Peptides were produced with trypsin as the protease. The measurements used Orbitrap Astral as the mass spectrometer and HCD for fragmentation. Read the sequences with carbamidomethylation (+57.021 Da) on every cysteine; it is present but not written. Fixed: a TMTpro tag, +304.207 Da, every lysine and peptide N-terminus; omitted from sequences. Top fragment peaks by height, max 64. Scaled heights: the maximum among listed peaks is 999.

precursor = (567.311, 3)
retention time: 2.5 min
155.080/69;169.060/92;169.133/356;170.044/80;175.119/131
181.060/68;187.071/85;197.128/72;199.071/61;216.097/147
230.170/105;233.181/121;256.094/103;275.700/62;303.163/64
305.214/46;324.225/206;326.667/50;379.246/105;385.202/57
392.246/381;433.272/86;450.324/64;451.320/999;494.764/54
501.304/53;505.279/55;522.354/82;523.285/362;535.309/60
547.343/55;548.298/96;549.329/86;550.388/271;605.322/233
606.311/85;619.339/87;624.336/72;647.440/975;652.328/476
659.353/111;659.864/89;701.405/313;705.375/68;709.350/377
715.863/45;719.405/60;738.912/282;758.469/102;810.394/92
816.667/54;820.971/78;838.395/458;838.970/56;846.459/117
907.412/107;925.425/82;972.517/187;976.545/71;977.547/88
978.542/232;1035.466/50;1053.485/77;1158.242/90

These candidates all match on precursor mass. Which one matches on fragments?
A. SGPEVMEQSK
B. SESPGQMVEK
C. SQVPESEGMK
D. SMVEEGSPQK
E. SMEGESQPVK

It is E, SMEGESQPVK.

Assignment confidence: 99%
Matched peaks:
169.060: int(EG-H2O)
169.133: int(PV-CO)
187.071: int(EG)
197.128: int(PV)
216.097: int(SQ)
275.700: y2²⁺
305.214: cleaved tag
324.225: y3²⁺
392.246: b1
451.320: y1
505.279: b2-H2O
523.285: b2
550.388: y2
624.336: a3
647.440: y3
652.328: b3
709.350: b4
758.469: y4-NH3
810.394: a5
838.395: b5
907.412: b6-H2O
925.425: b6
1035.466: b7-H2O
1053.485: b7